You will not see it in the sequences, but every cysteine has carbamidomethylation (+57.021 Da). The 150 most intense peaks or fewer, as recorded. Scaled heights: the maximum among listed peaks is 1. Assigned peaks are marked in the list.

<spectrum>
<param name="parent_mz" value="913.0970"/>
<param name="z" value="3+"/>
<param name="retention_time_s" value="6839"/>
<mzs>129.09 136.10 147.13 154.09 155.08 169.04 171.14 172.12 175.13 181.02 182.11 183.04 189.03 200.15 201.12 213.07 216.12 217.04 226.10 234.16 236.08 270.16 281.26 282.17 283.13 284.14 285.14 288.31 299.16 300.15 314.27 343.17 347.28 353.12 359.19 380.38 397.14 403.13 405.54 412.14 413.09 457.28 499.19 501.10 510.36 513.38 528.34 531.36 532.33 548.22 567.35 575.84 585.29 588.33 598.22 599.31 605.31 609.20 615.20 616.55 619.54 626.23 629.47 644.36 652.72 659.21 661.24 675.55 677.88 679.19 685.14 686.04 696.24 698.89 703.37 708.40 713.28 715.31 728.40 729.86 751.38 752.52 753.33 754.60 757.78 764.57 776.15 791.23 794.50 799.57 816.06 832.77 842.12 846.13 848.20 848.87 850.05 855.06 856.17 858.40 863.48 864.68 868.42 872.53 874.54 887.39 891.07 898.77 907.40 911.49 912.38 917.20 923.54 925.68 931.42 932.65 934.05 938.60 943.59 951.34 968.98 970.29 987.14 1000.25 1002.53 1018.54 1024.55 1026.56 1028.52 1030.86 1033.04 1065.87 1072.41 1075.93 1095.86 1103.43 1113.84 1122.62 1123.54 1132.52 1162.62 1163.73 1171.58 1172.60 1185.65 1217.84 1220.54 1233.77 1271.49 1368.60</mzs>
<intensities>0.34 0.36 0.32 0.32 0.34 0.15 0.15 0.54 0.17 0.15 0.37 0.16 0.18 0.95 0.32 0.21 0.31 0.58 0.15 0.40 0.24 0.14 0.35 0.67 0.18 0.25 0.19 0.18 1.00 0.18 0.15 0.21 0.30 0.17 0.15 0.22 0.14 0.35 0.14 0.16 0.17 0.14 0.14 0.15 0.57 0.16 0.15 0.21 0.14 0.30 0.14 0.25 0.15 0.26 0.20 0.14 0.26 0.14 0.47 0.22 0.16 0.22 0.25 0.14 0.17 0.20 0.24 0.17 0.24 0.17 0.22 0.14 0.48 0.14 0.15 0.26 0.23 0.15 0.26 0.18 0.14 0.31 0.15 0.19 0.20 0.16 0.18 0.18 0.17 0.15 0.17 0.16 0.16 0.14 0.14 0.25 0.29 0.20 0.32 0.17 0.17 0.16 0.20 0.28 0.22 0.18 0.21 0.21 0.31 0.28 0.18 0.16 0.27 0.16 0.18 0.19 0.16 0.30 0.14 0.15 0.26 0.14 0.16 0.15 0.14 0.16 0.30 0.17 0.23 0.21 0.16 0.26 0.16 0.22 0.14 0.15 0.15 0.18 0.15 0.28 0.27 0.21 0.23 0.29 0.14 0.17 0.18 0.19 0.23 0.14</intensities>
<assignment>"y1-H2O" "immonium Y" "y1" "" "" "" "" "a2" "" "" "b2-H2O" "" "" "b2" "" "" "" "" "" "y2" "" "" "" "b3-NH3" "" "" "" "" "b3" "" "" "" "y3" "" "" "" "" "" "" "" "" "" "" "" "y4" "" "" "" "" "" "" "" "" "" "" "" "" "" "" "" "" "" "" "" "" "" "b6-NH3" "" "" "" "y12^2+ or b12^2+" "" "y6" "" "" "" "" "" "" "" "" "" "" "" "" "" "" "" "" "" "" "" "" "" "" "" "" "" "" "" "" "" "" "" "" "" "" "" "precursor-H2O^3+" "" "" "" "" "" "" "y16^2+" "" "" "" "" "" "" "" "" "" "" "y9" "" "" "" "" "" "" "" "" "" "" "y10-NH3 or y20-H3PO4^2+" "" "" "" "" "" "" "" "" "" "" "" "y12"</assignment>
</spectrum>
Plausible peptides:
* QAVPDS[Phospho]PVHPFNNDDLSQSVYLSK, 0.45
* QAVPDSPVHPFNNDDLS[Phospho]QSVYLSK, 0.40
* QAVPDSPVHPFNNDDLSQS[Phospho]VYLSK, 0.10
Protein: Autophagy-related protein 2 (ATG2, P53855)

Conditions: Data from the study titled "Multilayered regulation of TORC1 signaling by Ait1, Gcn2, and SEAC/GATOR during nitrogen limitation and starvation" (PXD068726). Organism of origin: Saccharomyces cerevisiae. The proteins were cleaved with trypsin. Mass spectrometer used: Orbitrap Fusion Lumos. Fragment masses are of low resolution, good to about 0.5 m/z.